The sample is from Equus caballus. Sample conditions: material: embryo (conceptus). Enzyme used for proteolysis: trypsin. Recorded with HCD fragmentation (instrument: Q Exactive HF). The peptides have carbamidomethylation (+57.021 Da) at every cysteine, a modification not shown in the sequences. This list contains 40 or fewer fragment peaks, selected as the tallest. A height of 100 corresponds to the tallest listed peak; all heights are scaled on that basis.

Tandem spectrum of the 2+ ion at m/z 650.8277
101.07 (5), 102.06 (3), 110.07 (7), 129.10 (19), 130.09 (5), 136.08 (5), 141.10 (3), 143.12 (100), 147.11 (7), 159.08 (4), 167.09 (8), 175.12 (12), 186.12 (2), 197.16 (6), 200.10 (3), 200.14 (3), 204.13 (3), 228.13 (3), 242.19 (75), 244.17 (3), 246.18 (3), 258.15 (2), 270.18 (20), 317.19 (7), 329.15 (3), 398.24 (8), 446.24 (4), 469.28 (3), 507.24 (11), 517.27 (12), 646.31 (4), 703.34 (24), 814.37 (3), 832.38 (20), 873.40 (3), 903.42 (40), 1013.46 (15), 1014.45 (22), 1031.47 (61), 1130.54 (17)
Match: AVSGLEQDQPTR (prob. 0.60) / something else (prob. 0.40)
Observed mass: 1299.641 Da
Assigned peaks:
m/z 175.12: y1+
m/z 873.40: y7+
m/z 1130.54: y10+
m/z 258.15: b3+
m/z 143.12: a2+
m/z 101.07: Q immonium
m/z 102.06: E immonium